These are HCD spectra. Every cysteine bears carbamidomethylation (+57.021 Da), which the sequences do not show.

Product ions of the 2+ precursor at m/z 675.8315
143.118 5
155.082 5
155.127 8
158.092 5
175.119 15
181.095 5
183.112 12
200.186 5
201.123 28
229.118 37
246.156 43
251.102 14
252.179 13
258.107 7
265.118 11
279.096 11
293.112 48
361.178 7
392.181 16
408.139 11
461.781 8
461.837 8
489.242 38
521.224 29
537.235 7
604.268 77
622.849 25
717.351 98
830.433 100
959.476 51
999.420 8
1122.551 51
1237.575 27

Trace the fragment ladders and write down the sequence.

For the precursor at m/z 675.8315 in charge state 2+, the neutral mass is 1349.648 Da.

y series, C-terminal end first, starting from the mass of water plus a proton (19.018):
y1 175.119: +156.101 = R
y2 246.156: +71.037 = A
y3 361.178: +115.022 = D
y4 489.242: +128.064 = Q
y5 604.268: +115.026 = D
y6 717.351: +113.083 = L/I
y7 830.433: +113.082 = L/I
y8 959.476: +129.043 = E
y10 1237.575: +278.099 = a gap consistent with D + Y, or F + M
Delta (MH+ - last y): 113.08 = L/I

b ions, from the N-terminus, starting at a proton (1.007):
b2 229.118: +228.111 = a gap consistent with D + L/I, or E + V, or M + P
b3 392.181: +163.063 = Y
b4 521.224: +129.043 = E

Joining the ladders at b 229.118 and y 1237.575: 115.03 = D

The sequence assigned to this spectrum is IDYELIDQDAR, and its computed mass is 1349.646 Da. Telling L from I takes more than these masses.

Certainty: almost certain
Labelled peaks: 158.092 is y1-NH3 | 175.119 is y1 | 201.123 is a2 | 229.118 is b2 | 246.156 is y2 | 251.102 is int(DY-CO) | 265.118 is int(YE-CO) | 279.096 is int(DY) | 293.112 is int(YE) | 361.178 is y3 | 392.181 is b3 | 408.139 is int(DYE) | 489.242 is y4 | 521.224 is b4 | 604.268 is y5 | 717.351 is y6 | 830.433 is y7 | 959.476 is y8 | 1237.575 is y10